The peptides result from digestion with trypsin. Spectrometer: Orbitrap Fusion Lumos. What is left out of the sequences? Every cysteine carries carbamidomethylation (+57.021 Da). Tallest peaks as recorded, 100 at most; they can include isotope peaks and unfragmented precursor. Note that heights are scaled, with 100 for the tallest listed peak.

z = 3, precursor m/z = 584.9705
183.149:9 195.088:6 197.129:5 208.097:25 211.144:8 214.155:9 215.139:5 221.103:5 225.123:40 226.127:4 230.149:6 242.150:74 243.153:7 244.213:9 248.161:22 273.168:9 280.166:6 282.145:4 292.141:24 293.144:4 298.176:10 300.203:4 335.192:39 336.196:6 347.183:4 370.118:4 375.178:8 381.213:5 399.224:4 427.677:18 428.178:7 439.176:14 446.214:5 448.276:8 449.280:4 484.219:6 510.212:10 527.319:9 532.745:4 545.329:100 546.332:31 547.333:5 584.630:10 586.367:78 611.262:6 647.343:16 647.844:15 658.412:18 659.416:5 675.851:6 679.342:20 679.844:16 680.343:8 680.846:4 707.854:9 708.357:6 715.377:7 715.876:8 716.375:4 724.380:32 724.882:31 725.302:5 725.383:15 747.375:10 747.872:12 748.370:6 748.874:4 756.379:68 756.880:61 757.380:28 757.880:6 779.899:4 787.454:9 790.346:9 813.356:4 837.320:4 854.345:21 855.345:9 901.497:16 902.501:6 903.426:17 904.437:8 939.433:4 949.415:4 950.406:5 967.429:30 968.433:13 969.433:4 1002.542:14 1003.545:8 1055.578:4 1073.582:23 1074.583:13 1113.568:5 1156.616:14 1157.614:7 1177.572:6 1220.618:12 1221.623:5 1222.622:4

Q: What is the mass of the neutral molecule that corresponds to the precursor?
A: Neutral mass: 1751.890 Da; formula: (m/z − 1.00728) × 3.

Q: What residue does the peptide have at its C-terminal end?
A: Lysine, i.e. K.

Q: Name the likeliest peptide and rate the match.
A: LQPGHM[Oxidation]ATNELPLSTK
How sure: 99%
Could also be: none in contention

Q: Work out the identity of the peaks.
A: 183.149 int(LP-CO), 195.088 int(GH), 211.144 int(LP), 214.155 a2, 225.123 b2-NH3, 226.127 b2-NH3 M+1, 230.149 y2-H2O, 242.150 b2, 243.153 b2 M+1, 248.161 y2, 273.168 y5(2+), 280.166 int(PLS-H2O), 292.141 int(PGH), 293.144 int(PGH) M+1, 298.176 int(PLS), 335.192 y3, 336.196 y3 M+1, 399.224 int(PLST), 439.176 int(PGHM[Oxidation]), 448.276 y4, 449.280 y4 M+1, 510.212 int(PGHM[Oxidation]A), 527.319 y5-H2O, 545.329 y5, 546.332 y5 M+1, 547.333 y5 M+2, 611.262 int(PGHM[Oxidation]AT), 647.343 y12-CH4SO(2+), 647.844 y12-CH4SO(2+) M+1, 658.412 y6, 659.416 y6 M+1, 675.851 y13-CH4SO(2+), 679.342 y12(2+), 679.844 y12(2+) M+1, 680.343 y12(2+) M+2, 680.846 y12(2+) M+3, 707.854 y13(2+), 708.357 y13(2+) M+1, 724.380 y14-CH4SO(2+), 724.882 y14-CH4SO(2+) M+1, 725.383 y14-CH4SO(2+) M+2, 747.375 y14-H2O(2+), 747.872 y14-NH3(2+), 748.370 y14-NH3(2+) M+1, 748.874 y14-NH3(2+) M+2, 756.379 y14(2+), 756.880 y14(2+) M+1, 757.380 y14(2+) M+2, 757.880 y14(2+) M+3, 787.454 y7, 901.497 y8, 902.501 y8 M+1, 949.415 b9-NH3, 1002.542 y9, 1003.545 y9 M+1, 1055.578 y10-H2O, 1073.582 y10, 1074.583 y10 M+1, 1156.616 y11-CH4SO, 1157.614 y11-CH4SO M+1, 1220.618 y11, 1221.623 y11 M+1, 1222.622 y11 M+2

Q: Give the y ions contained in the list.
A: y2, y3, y4, y5, y6, y7, y8, y9, y10, y11, y12, y13 and y14.

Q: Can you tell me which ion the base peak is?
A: m/z 545.329 is assigned as y5, that is, the last 5 residues (PLSTK), charge 1+.

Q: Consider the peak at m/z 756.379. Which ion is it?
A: Assignment for m/z 756.379: y14(2+), i.e. the last 14 residues (PGHMATNELPLSTK), charge 2+.

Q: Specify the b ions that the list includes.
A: b2.